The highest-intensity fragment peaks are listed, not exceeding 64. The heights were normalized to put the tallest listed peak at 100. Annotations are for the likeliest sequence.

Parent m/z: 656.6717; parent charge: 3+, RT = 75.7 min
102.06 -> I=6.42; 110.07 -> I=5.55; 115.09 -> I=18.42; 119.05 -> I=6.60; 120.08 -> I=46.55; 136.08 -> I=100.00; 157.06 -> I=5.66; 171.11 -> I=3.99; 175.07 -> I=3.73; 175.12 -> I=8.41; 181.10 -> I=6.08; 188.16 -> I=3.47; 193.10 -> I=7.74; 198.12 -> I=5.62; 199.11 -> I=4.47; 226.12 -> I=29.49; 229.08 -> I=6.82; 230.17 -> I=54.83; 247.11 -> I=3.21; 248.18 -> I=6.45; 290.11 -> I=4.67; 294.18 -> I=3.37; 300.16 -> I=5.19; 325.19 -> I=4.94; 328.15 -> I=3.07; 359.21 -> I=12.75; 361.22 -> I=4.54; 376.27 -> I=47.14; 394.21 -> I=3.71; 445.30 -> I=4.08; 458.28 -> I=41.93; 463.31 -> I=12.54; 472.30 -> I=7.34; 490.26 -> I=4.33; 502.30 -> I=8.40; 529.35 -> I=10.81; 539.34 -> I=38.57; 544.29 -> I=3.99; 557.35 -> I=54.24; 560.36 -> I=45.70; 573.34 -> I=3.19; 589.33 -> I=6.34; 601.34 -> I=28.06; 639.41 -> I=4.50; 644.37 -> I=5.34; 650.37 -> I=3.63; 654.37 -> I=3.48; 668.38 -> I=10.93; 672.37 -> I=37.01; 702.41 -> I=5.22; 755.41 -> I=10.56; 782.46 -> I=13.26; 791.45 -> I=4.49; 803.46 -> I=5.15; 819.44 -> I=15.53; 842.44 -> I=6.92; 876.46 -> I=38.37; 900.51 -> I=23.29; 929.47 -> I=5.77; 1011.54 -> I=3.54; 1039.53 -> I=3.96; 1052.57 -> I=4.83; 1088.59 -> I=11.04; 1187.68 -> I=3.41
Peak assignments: Y immonium (136.08), cleaved tag (230.17), y1 (376.27), F immonium (120.08), y2 (539.34), b6 (876.46), b4 (672.37), b3 (601.34), b5 (819.44), b1 (359.21), y3 (668.38), y4 (755.41), b2 (472.30), y5 (842.44), E immonium (102.06), y6 (929.47), internal SS-H2O (157.06), a5 (791.45), b7 (1039.53), internal SS (175.07), y3-H2O (650.37), a7 (1011.54), b4-H2O (654.37), a3 (573.34)
Candidates:
  (tmt)-EIEAFGYSSSEYK(tmt) - 0.99
Modifications: a TMT 6/10/11-plex tag on the N-terminus and a TMT 6/10/11-plex tag on K13
Formula: C84[13C]8H136N16[15N]2O29
Theoretical neutral mass: 1966.9930 Da
Error: +0.2 ppm
Share of listed intensity explained: 55%
Backbone bonds with an ion: 12 of 12
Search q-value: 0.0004
Protein's organism: Bos taurus
Precursor neutral mass: 1966.993 Da

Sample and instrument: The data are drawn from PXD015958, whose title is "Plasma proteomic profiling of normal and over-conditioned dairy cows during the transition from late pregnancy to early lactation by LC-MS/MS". The sample comes from Bos taurus. The sample: strain: Holstein; material: blood plasma. The peptides result from digestion with trypsin. Instrument used: Q Exactive Plus.